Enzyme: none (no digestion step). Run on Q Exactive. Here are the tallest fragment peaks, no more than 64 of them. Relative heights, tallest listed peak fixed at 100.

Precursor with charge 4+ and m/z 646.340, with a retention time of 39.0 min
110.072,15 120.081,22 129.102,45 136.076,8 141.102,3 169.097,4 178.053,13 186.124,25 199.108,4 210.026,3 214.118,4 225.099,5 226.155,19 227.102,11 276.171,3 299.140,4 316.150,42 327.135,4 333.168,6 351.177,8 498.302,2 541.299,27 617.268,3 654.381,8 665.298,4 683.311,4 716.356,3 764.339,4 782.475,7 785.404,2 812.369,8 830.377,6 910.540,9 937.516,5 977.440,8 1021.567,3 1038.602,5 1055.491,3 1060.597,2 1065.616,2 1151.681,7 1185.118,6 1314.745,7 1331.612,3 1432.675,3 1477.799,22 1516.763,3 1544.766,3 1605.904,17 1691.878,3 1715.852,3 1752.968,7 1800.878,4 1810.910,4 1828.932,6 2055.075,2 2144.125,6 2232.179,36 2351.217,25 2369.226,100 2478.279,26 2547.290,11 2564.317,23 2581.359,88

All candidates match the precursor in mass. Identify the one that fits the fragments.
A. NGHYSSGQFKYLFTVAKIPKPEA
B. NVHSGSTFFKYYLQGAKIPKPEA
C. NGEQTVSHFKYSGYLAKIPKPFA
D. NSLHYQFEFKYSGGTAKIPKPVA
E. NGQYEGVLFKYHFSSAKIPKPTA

Option B, NVHSGSTFFKYYLQGAKIPKPEA. Matched b and y ions stand at 5 for A, 21 for B, 0 for C, 0 for D and 1 for E.

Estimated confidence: secure
Identified fragments: 316.15 [y3]; 541.30 [y5]; 654.38 [y6]; 782.48 [y7]; 910.54 [y9]; 1038.60 [y10]; 1151.68 [y11]; 1314.75 [y12]; 1477.80 [y13]; 1605.90 [y14]; 1752.97 [y15]; 2232.18 [y20]; 2369.23 [y21]; 1185.12 [y21 2+]; 214.12 [b2]; 351.18 [b3]; 683.31 [b7]; 830.38 [b8]; 977.44 [b9]; 1544.77 [b13]; 1800.88 [b16]; 1021.57 [y10-NH3]; 2351.22 [y21-H2O]; 333.17 [b3-H2O]; 665.30 [b7-H2O]; 812.37 [b8-H2O]; 186.12 [a2]; 1516.76 [a13]; 199.11 [int(PE-CO)]; 225.10 [int(HS)]; 226.16 [int(PK)]; 227.10 [int(PE)]; 276.17 [int(FK)]; 299.14 [int(YY-CO)]; 327.14 [int(YY)]; 110.07 [immonium H]; 120.08 [immonium F]; 136.08 [immonium Y]